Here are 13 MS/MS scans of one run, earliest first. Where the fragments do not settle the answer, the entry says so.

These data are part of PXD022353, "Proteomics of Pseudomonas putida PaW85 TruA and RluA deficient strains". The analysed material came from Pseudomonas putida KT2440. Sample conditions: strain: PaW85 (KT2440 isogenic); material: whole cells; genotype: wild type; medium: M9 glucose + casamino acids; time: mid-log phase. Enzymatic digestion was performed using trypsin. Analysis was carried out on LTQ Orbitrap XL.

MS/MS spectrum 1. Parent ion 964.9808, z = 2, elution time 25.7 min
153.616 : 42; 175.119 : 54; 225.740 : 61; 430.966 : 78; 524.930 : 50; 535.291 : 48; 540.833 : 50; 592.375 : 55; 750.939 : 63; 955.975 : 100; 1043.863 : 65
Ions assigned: none
Call: unidentified

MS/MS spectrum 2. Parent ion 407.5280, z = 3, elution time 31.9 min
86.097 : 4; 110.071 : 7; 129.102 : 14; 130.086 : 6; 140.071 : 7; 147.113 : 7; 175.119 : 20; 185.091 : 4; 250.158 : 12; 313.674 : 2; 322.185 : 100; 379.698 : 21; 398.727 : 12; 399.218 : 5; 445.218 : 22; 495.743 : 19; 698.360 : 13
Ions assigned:
- y1+, 175.119
- y5-NH3++, 313.674
- y5++, 322.185
- y6++, 379.698
- y7++, 445.218
- y8++, 495.743
Call: ETTMDPNTRR
Assignment confidence: very high, 98%
Intensity explained: 67% | Cleavages seen: 5 of 9

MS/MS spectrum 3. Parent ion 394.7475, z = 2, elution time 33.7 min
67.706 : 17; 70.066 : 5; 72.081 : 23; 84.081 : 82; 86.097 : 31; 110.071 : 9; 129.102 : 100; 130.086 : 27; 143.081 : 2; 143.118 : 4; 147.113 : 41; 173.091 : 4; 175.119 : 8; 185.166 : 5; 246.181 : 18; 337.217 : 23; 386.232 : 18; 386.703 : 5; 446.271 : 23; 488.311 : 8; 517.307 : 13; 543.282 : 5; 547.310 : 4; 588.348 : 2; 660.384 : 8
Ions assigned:
- K-NH3 immonium, 84.081
- L/I immonium, 86.097
- y1-H2O+, 129.102
- y1-NH3+, 130.086
- y1+, 147.113
- prec-NH3++, 386.232
- y5+, 547.310
- y6+, 660.384
Call: KLASEIK
Assignment confidence: low, 55%
Not ruled out: KLSDVVK (very low, 25%)

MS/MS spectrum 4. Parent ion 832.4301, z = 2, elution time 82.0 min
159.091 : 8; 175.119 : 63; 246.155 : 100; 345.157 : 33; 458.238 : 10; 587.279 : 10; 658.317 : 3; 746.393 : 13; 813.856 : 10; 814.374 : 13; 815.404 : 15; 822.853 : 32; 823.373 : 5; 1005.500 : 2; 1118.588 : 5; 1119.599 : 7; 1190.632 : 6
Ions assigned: none
Call: unassigned

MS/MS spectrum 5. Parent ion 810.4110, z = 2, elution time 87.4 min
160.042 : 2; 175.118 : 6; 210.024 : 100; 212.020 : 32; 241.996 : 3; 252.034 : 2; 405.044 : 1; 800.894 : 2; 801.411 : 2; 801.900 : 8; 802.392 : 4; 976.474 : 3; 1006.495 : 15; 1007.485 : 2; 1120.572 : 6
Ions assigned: none
Call: no peptide assigned

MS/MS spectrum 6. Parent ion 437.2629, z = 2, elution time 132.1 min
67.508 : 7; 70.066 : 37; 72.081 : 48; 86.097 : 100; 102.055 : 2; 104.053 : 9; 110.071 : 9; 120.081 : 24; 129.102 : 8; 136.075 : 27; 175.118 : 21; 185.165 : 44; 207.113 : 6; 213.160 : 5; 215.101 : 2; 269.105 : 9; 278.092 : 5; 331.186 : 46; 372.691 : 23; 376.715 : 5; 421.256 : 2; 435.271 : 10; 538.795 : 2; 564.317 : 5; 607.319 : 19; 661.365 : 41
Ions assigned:
- P immonium, 70.066
- V immonium, 72.081
- L/I immonium, 86.097
- E immonium, 102.055
- F immonium, 120.081
- y1+, 175.118
- a2+, 185.165
- b2+, 213.160
- y5++, 331.186
- y3+, 435.271
- y4+, 564.317
- y5+, 661.365
Call: VIPEFIR
Assignment confidence: moderate, 65%

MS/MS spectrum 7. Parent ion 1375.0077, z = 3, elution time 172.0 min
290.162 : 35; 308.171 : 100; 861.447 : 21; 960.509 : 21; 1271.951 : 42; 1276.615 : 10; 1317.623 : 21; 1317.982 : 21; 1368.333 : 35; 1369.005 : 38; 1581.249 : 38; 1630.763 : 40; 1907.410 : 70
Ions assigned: none
Call: none found

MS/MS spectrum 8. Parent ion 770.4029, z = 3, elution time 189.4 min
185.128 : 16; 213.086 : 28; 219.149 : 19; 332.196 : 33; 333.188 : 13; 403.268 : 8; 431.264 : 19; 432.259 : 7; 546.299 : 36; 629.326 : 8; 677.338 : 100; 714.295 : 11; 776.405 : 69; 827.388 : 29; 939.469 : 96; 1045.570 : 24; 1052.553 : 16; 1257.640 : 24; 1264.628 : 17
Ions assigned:
- b2+, 185.128
- int. PD, 213.086
- b3+, 332.196
- y3+, 333.188
- a4+, 403.268
- b4+, 431.264
- y4+, 432.259
- y5+, 546.299
- b12++, 629.326
- y6+, 677.338
- y7+, 776.405
- y8+, 939.469
- b10+, 1045.570
- y9+, 1052.553
- b12+, 1257.640
- y11+, 1264.628
Call: LAFVLSKDGNPDIYVMNVASR
Assignment confidence: high, 95%
Intensity explained: 90% | Cleavages seen: 11 of 20

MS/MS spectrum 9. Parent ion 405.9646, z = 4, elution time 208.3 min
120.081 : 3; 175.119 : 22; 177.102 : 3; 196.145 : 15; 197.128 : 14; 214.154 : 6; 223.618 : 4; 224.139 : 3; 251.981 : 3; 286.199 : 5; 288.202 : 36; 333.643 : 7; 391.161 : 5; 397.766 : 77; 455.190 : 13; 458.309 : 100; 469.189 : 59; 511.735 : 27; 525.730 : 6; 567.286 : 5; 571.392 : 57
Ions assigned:
- y1+, 175.119
- y5++, 286.199
- y2+, 288.202
- b10++, 525.730
- y5+, 571.392
Call: EAHETAAQDPALVLR
Assignment confidence: low, 45%

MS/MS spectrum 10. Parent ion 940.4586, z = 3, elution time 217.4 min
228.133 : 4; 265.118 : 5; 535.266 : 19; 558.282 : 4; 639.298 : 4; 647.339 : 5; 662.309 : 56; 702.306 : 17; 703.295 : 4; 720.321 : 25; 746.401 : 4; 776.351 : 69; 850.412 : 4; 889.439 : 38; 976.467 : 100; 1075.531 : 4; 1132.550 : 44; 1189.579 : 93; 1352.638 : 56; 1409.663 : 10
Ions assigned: none
Call: no confident match

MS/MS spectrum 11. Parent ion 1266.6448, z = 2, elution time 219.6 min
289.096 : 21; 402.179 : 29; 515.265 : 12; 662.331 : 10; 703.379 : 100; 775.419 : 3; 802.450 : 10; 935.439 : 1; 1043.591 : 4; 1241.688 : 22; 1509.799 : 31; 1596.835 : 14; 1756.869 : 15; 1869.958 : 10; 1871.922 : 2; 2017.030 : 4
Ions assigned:
- b2+, 289.096
- b3+, 402.179
- b4+, 515.265
- b5+, 662.331
- y6+, 703.379
- b6+, 775.419
- y7+, 802.450
- b7+, 935.439
- y10+, 1043.591
- y12+, 1241.688
- y15+, 1509.799
- y16+, 1596.835
- y17+, 1756.869
- y18+, 1869.958
- y19+, 2017.030
Call: C[+57.0215]QILFLC[+57.0215]SPGNPTGALVPMNTLK as its M+1 isotope
Assignment confidence: high, 90%
Intensity explained: 99% | Cleavages seen: 11 of 22

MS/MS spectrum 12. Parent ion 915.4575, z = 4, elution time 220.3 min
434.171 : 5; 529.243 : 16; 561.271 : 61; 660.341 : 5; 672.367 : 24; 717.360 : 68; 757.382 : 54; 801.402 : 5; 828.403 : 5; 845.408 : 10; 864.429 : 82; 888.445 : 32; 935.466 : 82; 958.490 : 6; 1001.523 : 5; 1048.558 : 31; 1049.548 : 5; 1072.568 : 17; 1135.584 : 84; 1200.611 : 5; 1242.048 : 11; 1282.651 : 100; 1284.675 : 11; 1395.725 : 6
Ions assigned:
- y6+, 672.367
- y7+, 801.402
- b9-NH3+, 828.403
- b9+, 845.408
- y8+, 888.445
- b10+, 958.490
- y9+, 1001.523
- y10+, 1072.568
- y12+, 1200.611
Call: QFGPSASAVILPEGQSQQTSFANLGAALSEPDTAIR
Assignment confidence: low, 60%

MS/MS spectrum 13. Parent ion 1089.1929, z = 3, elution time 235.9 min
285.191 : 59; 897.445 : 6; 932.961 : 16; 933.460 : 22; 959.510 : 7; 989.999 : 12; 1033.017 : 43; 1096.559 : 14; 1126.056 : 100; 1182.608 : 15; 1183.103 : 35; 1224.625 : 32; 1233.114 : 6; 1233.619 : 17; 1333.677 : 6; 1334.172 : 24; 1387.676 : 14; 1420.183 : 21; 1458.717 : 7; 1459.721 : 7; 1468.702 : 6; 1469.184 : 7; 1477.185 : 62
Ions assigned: none
Call: no confident match